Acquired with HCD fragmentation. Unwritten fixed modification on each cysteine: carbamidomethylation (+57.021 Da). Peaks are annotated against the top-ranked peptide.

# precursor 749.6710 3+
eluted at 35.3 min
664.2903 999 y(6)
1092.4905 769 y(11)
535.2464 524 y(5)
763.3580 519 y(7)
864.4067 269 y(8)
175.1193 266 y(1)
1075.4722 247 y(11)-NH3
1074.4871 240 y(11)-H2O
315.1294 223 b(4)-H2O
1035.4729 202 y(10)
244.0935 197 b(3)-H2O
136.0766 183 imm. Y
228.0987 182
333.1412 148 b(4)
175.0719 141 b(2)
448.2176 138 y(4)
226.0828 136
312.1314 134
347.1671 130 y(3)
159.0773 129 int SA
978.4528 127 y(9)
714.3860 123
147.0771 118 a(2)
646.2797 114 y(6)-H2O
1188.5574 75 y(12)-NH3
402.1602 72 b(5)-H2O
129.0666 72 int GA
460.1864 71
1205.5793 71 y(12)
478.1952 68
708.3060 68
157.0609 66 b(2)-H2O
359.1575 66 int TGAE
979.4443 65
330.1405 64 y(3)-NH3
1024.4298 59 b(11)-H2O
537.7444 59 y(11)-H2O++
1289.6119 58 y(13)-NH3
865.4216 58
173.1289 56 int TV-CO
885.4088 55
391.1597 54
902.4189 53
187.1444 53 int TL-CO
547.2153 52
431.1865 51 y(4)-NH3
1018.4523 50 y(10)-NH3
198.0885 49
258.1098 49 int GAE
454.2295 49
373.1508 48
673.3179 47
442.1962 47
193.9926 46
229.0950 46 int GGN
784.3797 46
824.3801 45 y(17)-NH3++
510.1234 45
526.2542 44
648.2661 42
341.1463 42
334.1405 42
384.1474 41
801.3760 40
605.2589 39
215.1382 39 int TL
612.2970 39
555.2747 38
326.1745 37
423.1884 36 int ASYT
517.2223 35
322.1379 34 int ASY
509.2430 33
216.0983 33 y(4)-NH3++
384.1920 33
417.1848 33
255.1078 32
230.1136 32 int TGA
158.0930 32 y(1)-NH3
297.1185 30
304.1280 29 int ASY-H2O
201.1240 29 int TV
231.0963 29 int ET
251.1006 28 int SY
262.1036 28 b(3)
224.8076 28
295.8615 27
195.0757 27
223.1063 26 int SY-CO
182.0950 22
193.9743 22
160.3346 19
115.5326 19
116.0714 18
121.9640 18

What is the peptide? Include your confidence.
SSSASYTGAETLGGNTVESTGDR
ID confidence: 99%
Other candidates: none

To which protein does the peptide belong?
Tumor necrosis factor receptor superfamily member 27 (EDA2R, Q9HAV5), residues 263 to 285.

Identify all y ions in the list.
y1, y3, y4, y5, y6, y7, y8, y9, y10, y11 and y12.

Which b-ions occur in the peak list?
b2, b3 and b4.